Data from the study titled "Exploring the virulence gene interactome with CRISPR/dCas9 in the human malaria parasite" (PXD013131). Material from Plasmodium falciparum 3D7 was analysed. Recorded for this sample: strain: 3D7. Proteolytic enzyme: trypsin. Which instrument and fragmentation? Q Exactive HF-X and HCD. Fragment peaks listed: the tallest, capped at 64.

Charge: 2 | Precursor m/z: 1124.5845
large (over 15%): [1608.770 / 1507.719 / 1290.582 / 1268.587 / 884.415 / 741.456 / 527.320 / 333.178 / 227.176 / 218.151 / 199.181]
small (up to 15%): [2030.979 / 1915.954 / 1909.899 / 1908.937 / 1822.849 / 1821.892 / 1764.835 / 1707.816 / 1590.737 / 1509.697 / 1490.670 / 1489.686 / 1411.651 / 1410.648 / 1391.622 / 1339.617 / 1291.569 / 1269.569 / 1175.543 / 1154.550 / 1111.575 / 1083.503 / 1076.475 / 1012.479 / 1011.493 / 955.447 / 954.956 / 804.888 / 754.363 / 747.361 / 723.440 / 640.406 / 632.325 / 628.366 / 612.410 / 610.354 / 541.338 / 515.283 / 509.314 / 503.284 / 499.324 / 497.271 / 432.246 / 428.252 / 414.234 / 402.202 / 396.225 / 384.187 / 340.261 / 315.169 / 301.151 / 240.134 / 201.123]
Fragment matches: 632.325 is y5, 1608.770 is y13, 804.888 is y13²⁺, 1707.816 is y14, 315.169 is b3, 428.252 is b4, 541.338 is b5, 640.406 is b6, 1590.737 is y13-H2O, 240.134 is b2-H2O, 612.410 is a6
Peptide call: EKGLLVLM[Dioxidation]YHADLTNDQKK
Conf.: 0.35
Lower-ranked matches: something unlisted - 0.65
Observed mass: 2247.154 Da